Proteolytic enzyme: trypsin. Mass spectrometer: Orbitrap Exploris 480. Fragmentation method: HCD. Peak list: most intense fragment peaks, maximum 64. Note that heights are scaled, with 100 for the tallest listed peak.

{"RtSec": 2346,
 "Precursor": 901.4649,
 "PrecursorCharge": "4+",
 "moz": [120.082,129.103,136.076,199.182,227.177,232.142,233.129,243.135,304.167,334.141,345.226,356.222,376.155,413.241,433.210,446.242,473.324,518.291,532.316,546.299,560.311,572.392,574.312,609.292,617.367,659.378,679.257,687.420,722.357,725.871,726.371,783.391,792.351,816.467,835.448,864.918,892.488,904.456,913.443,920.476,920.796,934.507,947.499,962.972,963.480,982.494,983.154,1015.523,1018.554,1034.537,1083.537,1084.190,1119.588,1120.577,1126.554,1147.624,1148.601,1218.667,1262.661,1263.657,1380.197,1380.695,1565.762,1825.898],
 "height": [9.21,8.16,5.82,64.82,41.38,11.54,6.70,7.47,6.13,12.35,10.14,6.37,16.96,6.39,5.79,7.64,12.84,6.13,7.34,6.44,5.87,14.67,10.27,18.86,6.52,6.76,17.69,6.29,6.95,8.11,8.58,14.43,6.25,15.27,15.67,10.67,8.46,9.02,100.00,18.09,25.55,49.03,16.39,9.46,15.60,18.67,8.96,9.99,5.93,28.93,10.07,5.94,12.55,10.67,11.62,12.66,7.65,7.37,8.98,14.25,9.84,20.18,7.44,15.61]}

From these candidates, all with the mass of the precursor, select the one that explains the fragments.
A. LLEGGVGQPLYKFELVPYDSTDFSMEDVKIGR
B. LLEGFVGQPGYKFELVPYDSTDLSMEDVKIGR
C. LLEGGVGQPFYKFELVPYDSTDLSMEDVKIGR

LLEGFVGQPGYKFELVPYDSTDLSMEDVKIGR, candidate B.

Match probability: 99%
Annotation: 232.142: y(2), 345.226: y(3), 473.324: y(4), 572.392: y(5), 687.420: y(6), 816.467: y(7), 947.499: y(8), 1034.537: y(9), 1147.624: y(10), 574.312: y(10)++, 1262.661: y(11), 725.871: y(13)++, 1565.762: y(14), 783.391: y(14)++, 864.918: y(15)++, 1825.898: y(16), 913.443: y(16)++, 609.292: y(16)+++, 962.972: y(17)++, 1380.197: y(24)++, 920.476: y(24)+++, 227.177: b(2), 356.222: b(3), 413.241: b(4), 560.311: b(5), 659.378: b(6), 1120.577: b(20)++, 199.182: a(2), 532.316: a(5), 243.135: int(LE), 304.167: int(GFV), 334.141: int(EGF), 376.155: int(PYD), 433.210: int(EGFV), 446.242: int(PGYK), 722.357: int(PGYKFE), 120.082: imm F, 136.076: imm Y, 726.371: y(13)++ M+1, 963.480: y(17)++ M+1, 1380.695: y(24)++ M+1